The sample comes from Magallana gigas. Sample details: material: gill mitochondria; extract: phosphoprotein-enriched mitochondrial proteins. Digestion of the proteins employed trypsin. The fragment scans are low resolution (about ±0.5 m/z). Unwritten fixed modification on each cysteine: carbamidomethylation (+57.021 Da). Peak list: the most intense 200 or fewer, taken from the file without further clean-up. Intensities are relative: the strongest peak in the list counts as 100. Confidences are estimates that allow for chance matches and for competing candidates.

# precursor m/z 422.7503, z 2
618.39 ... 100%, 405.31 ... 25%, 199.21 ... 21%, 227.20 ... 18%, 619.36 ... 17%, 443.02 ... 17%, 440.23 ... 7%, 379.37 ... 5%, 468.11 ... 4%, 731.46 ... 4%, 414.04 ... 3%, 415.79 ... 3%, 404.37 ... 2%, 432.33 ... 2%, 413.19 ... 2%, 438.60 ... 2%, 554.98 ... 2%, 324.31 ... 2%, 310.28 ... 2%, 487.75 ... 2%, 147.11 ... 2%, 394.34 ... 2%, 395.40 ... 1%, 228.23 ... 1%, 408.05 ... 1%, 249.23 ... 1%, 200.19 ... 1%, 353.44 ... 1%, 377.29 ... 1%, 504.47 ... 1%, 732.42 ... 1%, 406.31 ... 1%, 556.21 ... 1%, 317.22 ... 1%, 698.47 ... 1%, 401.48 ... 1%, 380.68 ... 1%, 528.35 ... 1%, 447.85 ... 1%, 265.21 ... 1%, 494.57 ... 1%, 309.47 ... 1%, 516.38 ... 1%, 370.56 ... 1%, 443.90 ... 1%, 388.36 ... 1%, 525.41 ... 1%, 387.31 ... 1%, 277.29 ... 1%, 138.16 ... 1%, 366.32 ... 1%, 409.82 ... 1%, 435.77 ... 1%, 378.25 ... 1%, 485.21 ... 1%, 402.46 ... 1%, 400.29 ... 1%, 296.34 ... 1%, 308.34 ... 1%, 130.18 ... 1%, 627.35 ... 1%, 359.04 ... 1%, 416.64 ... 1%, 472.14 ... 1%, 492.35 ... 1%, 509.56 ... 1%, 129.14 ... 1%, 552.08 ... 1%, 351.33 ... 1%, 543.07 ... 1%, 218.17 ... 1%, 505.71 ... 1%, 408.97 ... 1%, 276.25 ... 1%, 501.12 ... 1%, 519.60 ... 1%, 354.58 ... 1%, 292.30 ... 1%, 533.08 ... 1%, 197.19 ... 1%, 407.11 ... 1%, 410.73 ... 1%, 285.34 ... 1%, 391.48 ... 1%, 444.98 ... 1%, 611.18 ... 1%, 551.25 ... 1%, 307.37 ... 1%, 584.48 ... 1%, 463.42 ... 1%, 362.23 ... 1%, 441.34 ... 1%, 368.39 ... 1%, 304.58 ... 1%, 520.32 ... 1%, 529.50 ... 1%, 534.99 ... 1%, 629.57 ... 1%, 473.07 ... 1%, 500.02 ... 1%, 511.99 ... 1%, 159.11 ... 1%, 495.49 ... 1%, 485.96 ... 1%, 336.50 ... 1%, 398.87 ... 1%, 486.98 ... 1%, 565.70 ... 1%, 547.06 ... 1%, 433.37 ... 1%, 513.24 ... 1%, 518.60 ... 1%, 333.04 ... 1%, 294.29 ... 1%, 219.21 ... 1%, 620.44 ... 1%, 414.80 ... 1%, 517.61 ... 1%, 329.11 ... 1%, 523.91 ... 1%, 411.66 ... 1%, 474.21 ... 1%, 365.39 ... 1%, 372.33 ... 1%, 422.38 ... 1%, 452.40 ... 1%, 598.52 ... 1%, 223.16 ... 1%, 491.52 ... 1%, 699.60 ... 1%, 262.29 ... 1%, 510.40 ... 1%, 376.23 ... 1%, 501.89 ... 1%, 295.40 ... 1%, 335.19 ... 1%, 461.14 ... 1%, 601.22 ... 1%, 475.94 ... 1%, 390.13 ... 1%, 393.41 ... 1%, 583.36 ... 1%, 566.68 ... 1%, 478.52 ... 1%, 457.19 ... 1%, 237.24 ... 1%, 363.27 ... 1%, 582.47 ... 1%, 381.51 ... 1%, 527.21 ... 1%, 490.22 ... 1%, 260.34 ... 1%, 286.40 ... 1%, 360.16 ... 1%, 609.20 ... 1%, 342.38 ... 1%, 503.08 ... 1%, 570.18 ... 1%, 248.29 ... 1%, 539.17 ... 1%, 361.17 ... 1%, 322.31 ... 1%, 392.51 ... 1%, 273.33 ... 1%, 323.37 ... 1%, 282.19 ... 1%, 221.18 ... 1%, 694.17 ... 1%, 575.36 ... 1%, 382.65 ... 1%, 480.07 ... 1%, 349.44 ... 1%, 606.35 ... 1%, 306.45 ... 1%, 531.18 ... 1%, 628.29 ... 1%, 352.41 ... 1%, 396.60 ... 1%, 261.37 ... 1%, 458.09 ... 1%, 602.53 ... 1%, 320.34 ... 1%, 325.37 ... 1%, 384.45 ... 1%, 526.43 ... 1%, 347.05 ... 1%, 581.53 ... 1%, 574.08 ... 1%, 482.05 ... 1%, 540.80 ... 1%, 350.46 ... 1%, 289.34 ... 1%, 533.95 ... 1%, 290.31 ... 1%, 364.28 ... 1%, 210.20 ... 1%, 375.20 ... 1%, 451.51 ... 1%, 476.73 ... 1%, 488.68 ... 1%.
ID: LLWDVAK (confidence 99%)
Modified residues: none
Elemental formula: C41H65N9O10
Mass error: +0.7 ppm
Bond coverage: 3 of 6
Species: Magallana gigas
Measured neutral mass: 843.486 Da
Residues the ladder does not order: D4-K7
Fragment assignments:
| m/z | ion |
|---|---|
| 618.39 | y5 |
| 199.21 | a2 |
| 227.20 | b2 |
| 619.36 | y5 13C |
| 731.46 | y6 |
| 432.33 | y4 |
| 732.42 | y6 13C |
| 433.37 | y4 13C |